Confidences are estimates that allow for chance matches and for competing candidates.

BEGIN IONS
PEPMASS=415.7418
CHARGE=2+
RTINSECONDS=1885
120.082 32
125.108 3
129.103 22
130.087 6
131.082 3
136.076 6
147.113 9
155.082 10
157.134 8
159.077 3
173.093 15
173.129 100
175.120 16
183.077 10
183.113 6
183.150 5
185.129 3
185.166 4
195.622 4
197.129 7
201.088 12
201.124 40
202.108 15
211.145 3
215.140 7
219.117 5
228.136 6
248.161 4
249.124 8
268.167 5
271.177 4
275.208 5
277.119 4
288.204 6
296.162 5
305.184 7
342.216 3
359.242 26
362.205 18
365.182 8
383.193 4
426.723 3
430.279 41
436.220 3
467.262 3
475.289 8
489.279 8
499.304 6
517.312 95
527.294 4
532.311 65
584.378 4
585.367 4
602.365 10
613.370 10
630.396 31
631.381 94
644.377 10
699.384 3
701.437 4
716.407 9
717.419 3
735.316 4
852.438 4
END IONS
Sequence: EALSAALR
Confidence in the match: 99%
Theoretical neutral mass: 829.4658 Da
Mass error: +3.9 ppm
Species: Homo sapiens
Measured neutral mass: 829.469 Da
Fragment assignments:
173.093	a2
175.120	y1
183.077	b2-H2O
201.088	b2
271.177	y2-NH3
288.204	y2
296.162	b3-H2O
342.216	y3-NH3
359.242	y3
383.193	b4-H2O
430.279	y4
499.304	y5-H2O
517.312	y5
613.370	y6-NH3
630.396	y6
701.437	y7

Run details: The sample derives from Homo sapiens. Proteins were cut into peptides with trypsin. Dissociation method: HCD.